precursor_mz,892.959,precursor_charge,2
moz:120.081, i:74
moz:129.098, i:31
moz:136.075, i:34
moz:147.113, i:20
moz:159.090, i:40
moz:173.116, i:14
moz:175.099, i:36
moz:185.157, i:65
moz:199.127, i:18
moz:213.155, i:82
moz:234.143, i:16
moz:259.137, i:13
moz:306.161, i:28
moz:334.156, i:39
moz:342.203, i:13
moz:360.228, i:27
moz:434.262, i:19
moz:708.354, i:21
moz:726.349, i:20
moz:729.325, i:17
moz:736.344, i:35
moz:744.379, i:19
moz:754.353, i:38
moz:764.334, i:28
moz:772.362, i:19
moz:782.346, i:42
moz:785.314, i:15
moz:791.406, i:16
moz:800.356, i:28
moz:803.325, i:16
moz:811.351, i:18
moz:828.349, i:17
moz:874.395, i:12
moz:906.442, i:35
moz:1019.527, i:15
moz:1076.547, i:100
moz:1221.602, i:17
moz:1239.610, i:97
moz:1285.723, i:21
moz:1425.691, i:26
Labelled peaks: [(147.113, "y1"), (234.143, "y2"), (434.262, "y4"), (906.442, "y8"), (1019.527, "y9"), (1076.547, "y10"), (1239.610, "y11"), (1425.691, "y12"), (360.228, "b3"), (1221.602, "y11-18"), (306.161, "int FW-28"), (334.156, "int FW"), (120.081, "Imm-F"), (136.075, "Imm-Y"), (159.090, "Imm-W")]
Possible identities: {"VLFWYGIDDLETVSK": "99%"}
Modifications: none
Matched intensity: 47%
Bond coverage: 8 of 14
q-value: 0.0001
Precursor neutral mass: 1783.903 Da

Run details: Protease used: trypsin.